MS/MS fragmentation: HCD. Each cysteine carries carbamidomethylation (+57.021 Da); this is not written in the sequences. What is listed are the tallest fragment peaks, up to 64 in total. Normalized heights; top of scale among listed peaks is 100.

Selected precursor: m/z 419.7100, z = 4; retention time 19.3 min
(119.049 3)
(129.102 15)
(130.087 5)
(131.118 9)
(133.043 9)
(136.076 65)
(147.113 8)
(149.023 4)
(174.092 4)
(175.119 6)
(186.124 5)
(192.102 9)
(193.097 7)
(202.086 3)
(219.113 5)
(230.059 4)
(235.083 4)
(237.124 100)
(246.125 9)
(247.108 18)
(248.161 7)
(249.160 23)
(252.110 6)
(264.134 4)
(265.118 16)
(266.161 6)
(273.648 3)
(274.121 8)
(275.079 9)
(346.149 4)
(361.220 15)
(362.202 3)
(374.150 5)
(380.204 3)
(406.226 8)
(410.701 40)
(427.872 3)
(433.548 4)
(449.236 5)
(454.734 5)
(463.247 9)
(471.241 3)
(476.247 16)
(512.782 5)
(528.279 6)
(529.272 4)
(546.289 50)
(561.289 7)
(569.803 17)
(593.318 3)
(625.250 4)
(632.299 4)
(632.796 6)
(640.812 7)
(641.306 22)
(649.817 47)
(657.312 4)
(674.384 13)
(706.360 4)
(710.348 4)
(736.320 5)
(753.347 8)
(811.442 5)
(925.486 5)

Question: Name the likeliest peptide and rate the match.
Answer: {"TYICNVNHKPSNTK": "confident"}

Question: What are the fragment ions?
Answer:
237.124	a2
136.076	Y immonium
546.289	y5
649.817	y11^2
641.306	y11-17^2
247.108	b2-18
569.803	y10^2
265.118	b2
129.102	y1-18
674.384	y6
246.125	int. IC-28
275.079	int. CN
133.043	C(cam) immonium
463.247	y8^2
147.113	y1
406.226	y7^2
274.121	int. IC
561.289	y10-17^2
640.812	y11-18^2
248.161	y2
528.279	y5-18
266.161	int. HK
252.110	int. NH
130.087	y1-17
811.442	y7
925.486	y8
449.236	y4
512.782	y9^2
374.150	int. CNV
454.734	y8-17^2
706.360	y12^2
433.548	y11^3
380.204	y10^3
273.648	y5^2
362.202	y3
471.241	y12^3

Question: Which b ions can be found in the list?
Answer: b2.